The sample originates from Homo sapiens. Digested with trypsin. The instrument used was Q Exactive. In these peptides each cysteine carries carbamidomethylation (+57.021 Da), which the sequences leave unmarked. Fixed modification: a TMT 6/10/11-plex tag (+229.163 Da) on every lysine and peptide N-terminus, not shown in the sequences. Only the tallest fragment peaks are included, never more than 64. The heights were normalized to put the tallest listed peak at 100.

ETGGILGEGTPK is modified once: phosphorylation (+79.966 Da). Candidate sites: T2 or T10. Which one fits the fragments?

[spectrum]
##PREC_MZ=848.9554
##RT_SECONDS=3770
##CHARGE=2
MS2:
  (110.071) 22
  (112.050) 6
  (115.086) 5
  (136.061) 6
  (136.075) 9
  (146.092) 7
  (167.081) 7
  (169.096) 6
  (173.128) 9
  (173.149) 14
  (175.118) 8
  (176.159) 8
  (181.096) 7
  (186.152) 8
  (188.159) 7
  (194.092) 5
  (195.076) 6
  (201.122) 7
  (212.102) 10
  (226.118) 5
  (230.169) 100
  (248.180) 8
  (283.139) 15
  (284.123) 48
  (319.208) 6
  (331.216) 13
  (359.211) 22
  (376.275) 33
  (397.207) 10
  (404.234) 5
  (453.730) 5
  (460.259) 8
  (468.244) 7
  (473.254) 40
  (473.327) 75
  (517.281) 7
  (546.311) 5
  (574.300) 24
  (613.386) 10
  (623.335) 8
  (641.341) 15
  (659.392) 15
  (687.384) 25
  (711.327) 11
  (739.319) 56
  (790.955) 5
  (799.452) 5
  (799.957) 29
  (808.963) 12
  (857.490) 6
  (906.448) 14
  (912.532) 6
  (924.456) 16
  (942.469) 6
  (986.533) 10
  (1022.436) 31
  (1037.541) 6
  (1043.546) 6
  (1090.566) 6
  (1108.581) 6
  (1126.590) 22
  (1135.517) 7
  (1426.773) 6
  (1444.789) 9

The ion evidence from b4+ at 574.300, b5+ at 687.384 and b8+ at 986.533 matches a modified T10 and not a modification on T2. The site is T10: ETGGILGEGT[Phospho]PK.

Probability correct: 90%
Peak annotations: [(376.275, "y1+"), (473.327, "y2+"), (359.211, "b1+"), (460.259, "b2+"), (517.281, "b3+"), (574.300, "b4+"), (687.384, "b5+"), (857.490, "b7+"), (986.533, "b8+"), (1043.546, "b9+"), (613.386, "y4-H3PO4+"), (799.452, "y6-H3PO4+"), (912.532, "y7-H3PO4+"), (1126.590, "b10-H3PO4+"), (331.216, "a1+"), (659.392, "a5+"), (799.957, "prec-H3PO4++"), (230.169, "tag ion")]